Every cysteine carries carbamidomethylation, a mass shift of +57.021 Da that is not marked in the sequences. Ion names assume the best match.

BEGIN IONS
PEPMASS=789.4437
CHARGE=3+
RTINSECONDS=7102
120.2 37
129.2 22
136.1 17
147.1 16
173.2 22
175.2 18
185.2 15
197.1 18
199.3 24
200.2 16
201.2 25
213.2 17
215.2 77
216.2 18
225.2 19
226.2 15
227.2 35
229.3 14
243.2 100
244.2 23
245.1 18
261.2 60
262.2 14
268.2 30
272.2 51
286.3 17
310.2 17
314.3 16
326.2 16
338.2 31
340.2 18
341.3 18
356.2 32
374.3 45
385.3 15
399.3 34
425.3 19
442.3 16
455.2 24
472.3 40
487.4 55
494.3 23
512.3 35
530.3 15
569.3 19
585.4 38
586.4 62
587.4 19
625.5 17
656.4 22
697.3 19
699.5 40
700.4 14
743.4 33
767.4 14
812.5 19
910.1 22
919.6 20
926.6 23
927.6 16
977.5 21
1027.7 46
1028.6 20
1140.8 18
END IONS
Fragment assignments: 147.1 y1 +K | 261.2 y2 +N | 374.3 y3 +L | 487.4 y4 +L | 586.4 y5 +V | 699.5 y6 +I | 812.5 y7 +L | 926.6 y8 +N | 1027.7 y9 +T | 1140.8 y10 +L | 243.2 b2 +EL | 356.2 b3 +I | 530.3 b5 +SS | 129.2 y1-18 | 569.3 y5-17 | 910.1 y16-18^2 | 225.2 b2-18 | 338.2 b3-18 | 425.3 b4-18 | 512.3 b5-18 | 215.2 a2 | 587.4 y5 iso1 | 700.4 y6 iso1 | 927.6 y8 iso1 | 1028.6 y9 iso1
Suggested sequence: ELISSPELDNQLTNLIVLLNK, tentative; EIISSPELDNQLTNLIVLLNK, tentative
The I/L forms fit the peaks equally well.

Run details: The sample: organism: Salmonella enterica serovar Typhimurium; material: cells; medium: M9CA medium with glucose. Protease used: trypsin. The mass spectrometer was Orbitrap Fusion Lumos. Fragment masses are of low resolution, good to about 0.5 m/z.